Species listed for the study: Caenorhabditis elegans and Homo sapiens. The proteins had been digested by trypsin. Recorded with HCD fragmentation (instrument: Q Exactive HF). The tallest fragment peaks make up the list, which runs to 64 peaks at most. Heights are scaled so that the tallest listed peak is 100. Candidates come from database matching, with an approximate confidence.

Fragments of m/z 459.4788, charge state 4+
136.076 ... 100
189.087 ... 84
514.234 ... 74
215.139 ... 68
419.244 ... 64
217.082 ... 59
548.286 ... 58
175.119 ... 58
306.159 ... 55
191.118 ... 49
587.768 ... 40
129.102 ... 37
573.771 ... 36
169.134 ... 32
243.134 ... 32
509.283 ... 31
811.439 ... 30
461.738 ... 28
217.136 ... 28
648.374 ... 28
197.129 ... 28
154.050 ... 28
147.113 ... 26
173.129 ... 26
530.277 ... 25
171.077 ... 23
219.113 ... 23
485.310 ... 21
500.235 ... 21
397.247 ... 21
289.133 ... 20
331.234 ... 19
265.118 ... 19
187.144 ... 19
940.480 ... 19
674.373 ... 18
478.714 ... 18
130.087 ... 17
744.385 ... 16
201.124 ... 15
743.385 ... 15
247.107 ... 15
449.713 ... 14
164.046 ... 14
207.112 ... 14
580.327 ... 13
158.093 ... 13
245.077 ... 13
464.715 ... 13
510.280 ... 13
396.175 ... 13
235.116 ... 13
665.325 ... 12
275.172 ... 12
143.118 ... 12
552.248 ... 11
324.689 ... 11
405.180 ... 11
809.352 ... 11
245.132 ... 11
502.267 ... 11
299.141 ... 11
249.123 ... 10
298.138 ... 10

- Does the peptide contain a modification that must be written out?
  No, none to report.

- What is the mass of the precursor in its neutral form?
  By the relation M = (m/z − 1.00728) × 4, M is 1833.886 Da.

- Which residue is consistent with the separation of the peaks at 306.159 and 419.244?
  The residue mass of leucine or isoleucine (L/I) is 113.084, which matches the gap of 113.085.

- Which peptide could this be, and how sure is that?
  AFEEHRQEFIELMR (99%)

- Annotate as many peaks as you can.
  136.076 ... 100 [?]
189.087 ... 84 [?]
514.234 ... 74 [b8(2+)]
215.139 ... 68 [?]
419.244 ... 64 [y3]
217.082 ... 59 [?]
548.286 ... 58 [y4]
175.119 ... 58 [y1]
306.159 ... 55 [y2]
191.118 ... 49 [a2]
587.768 ... 40 [b9(2+)]
129.102 ... 37 [?]
573.771 ... 36 [?]
169.134 ... 32 [?]
243.134 ... 32 [?]
509.283 ... 31 [?]
811.439 ... 30 [?]
461.738 ... 28 [?]
217.136 ... 28 [?]
648.374 ... 28 [?]
197.129 ... 28 [?]
154.050 ... 28 [?]
147.113 ... 26 [?]
173.129 ... 26 [?]
530.277 ... 25 [y4-H2O]
171.077 ... 23 [?]
219.113 ... 23 [b2]
485.310 ... 21 [?]
500.235 ... 21 [?]
397.247 ... 21 [?]
289.133 ... 20 [y2-NH3]
331.234 ... 19 [?]
265.118 ... 19 [?]
187.144 ... 19 [?]
940.480 ... 19 [?]
674.373 ... 18 [?]
478.714 ... 18 [?]
130.087 ... 17 [?]
744.385 ... 16 [?]
201.124 ... 15 [?]
743.385 ... 15 [?]
247.107 ... 15 [?]
449.713 ... 14 [b7(2+)]
164.046 ... 14 [?]
207.112 ... 14 [?]
580.327 ... 13 [?]
158.093 ... 13 [y1-NH3]
245.077 ... 13 [?]
464.715 ... 13 [?]
510.280 ... 13 [?]
396.175 ... 13 [?]
235.116 ... 13 [?]
665.325 ... 12 [?]
275.172 ... 12 [?]
143.118 ... 12 [?]
552.248 ... 11 [?]
324.689 ... 11 [?]
405.180 ... 11 [internal-QEF]
809.352 ... 11 [?]
245.132 ... 11 [?]
502.267 ... 11 [?]
299.141 ... 11 [?]
249.123 ... 10 [?]
298.138 ... 10 [?]

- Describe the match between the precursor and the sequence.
  The theoretical m/z is 459.4781, which gives an error of +1.6 ppm.

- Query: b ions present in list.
  b2, b7, b8 and b9.

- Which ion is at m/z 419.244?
  m/z 419.244, ion y3, the last 3 residues (LMR), charge 1+.

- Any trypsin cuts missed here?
  The chain stayed uncut after R6, which makes 1.